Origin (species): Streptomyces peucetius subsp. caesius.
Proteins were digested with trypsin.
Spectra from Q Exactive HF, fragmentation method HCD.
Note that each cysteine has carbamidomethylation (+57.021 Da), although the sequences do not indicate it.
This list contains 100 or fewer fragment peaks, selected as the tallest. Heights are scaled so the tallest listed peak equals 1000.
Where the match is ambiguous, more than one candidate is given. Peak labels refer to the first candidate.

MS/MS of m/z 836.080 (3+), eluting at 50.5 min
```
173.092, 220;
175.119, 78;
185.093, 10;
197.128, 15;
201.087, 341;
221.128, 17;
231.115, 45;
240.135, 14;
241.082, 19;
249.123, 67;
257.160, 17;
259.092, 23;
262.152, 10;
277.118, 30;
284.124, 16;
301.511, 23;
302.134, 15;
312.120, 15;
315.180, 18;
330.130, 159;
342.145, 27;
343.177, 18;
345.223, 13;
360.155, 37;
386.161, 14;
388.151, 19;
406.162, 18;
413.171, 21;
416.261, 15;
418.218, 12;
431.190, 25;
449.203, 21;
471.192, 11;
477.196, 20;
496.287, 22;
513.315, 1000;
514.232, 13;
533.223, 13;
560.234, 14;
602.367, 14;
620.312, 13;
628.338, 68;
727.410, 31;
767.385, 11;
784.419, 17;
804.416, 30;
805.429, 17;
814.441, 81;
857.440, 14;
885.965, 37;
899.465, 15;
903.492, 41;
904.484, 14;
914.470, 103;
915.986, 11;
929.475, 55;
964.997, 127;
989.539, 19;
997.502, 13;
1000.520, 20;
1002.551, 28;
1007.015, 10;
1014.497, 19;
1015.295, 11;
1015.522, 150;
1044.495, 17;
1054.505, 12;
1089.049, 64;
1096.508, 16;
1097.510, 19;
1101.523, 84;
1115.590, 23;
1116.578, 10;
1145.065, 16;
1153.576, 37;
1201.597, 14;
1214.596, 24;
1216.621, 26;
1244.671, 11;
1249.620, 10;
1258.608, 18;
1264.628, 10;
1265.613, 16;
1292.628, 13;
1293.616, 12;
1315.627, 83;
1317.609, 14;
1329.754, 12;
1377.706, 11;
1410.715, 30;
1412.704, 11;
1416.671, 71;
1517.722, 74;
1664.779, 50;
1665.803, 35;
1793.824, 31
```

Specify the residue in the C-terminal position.
Arginine, i.e. R.

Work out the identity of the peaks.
{"y1": 175.119, "y3": 345.223, "y4": 416.261, "y5": 513.315, "y5²⁺": 257.160, "y6": 628.338, "y7": 727.410, "y8": 814.441, "y9": 929.475, "y10": 1044.495, "y11": 1101.523, "y12": 1214.596, "y14": 1410.715, "y16²⁺": 857.440, "y17²⁺": 885.965, "y18²⁺": 914.470, "y19²⁺": 964.997, "y20²⁺": 1015.522, "y21²⁺": 1089.049, "y22²⁺": 1153.576, "b2": 201.087, "b3": 330.130, "b4": 477.196, "b10": 1096.508, "b12": 1292.628, "y5-NH3": 496.287, "y10-NH3²⁺": 514.232, "y20-NH3²⁺": 1007.015, "y22-NH3²⁺": 1145.065, "b3-H2O": 312.120, "b5-H2O": 560.234, "a2": 173.092, "a3": 302.134, "a4": 449.203, "a12": 1264.628, "int(PV)": 197.128, "int(FT-CO)": 221.128, "int(FT-H2O)": 231.115, "int(PAA)": 240.135, "int(EE-H2O)": 241.082, "int(FT)": 249.123, "int(EE)": 259.092, "int(EF)": 277.118, "int(DPA)": 284.124, "int(EEF-H2O)": 388.151, "int(EEF)": 406.162, "int(GGFR)": 418.218, "b10 13C": 1097.510}

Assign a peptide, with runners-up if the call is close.
AEEFTTGGFRPVIGDDSVDPAAVR (firm, 99%)

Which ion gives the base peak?
The ion observed at m/z 513.315 is y5. It represents the last 5 residues (PAAVR), charge 1+.